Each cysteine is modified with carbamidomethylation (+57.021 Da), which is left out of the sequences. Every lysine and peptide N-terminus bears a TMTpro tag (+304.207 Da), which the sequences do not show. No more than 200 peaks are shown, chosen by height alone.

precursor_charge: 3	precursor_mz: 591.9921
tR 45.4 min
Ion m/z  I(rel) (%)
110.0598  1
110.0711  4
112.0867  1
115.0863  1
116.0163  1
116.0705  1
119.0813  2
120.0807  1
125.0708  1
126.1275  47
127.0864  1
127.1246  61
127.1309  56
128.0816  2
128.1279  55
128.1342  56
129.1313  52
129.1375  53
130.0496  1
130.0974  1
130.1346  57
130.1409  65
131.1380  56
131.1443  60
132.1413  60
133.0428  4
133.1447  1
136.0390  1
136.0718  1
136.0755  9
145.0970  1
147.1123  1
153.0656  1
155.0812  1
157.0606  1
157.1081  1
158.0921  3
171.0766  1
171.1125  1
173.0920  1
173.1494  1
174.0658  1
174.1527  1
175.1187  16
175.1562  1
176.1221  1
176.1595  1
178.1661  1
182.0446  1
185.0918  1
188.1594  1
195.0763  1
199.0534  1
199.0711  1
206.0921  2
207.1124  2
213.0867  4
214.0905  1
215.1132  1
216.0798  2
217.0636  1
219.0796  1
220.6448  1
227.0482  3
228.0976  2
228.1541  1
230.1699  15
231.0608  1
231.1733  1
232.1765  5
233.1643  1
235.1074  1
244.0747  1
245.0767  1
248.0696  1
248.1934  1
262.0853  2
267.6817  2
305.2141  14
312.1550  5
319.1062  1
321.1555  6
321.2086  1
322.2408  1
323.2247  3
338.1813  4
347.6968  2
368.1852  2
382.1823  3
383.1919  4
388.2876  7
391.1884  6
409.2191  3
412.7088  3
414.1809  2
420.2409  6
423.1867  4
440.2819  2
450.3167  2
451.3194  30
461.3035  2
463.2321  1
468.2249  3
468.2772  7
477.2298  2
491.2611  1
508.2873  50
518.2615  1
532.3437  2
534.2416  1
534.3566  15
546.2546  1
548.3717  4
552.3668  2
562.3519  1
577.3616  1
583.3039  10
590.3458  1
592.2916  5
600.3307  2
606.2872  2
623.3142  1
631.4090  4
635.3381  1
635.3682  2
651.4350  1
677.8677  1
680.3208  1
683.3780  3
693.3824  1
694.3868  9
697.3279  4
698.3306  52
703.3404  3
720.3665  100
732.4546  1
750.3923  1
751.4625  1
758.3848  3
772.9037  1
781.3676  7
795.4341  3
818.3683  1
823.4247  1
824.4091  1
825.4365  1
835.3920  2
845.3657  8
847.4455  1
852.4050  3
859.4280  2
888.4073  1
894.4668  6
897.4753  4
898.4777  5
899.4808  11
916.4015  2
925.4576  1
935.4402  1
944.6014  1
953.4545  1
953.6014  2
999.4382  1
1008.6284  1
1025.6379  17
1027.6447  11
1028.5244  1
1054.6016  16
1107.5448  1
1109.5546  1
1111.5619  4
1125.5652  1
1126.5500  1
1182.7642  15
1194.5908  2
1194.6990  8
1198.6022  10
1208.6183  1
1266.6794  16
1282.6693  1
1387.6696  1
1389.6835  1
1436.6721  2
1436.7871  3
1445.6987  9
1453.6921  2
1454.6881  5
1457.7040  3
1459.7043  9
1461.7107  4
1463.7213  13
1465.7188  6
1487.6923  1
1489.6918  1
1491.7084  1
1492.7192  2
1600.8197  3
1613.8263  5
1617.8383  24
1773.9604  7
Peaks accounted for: imm(R-NH3) = 112.0867; reporter ion = 126.1275; reporter ion = 127.1246; reporter ion = 127.1309; reporter ion = 128.1279; reporter ion = 128.1342; reporter ion = 129.1313; reporter ion = 129.1375; reporter ion = 130.1346; reporter ion = 130.1409; reporter ion = 131.1380; reporter ion = 131.1443; reporter ion = 132.1413; reporter ion = 133.1447; imm(Y) = 136.0755; y_1-H2O = 157.1081; y_1-NH3 = 158.0921; y_1 = 175.1187; y_1 iso1 = 176.1221; intact tag = 305.2141; int(PDV) = 312.1550; y_2-NH3 = 321.1555; y_2 = 338.1813; int(PDVA) = 383.1919; y_3 = 409.2191; b_1 = 420.2409; y_4-NH3 = 491.2611; y_4 = 508.2873; int(PDVAY) = 546.2546; y_5-NH3 = 606.2872; y_5 = 623.3142; int(SKD) = 635.3682; y_9^2 = 677.8677; b_7^2 = 683.3780; y_6-NH3 = 703.3404; y_6 = 720.3665; y_7-NH3 = 818.3683; y_7 = 835.3920; b_4 = 1054.6016; b_6 = 1266.6794; b_8 = 1436.7871; p = 1773.9604
Best candidate: N(deam)SKDPDVAYR, 99%
Modifications: deamidation on N1 | Calculated monoisotopic mass: 1772.9554 Da | Explained intensity: 65% | Backbone bonds with an ion: 8 of 9 | Source protein: Collagen alpha-1(XI) chain (Col11a1, Q61245) | Protein's organism: Mus musculus | Order taken from the database: S2-K3

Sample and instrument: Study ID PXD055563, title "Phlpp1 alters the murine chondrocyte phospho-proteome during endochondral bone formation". Species sampled: Mus musculus. Recorded for this sample: material: chondrocytes; extract: total protein (unenriched); fraction: 09. The peptides result from digestion with trypsin. Measurements were performed with Orbitrap Fusion Lumos as the instrument.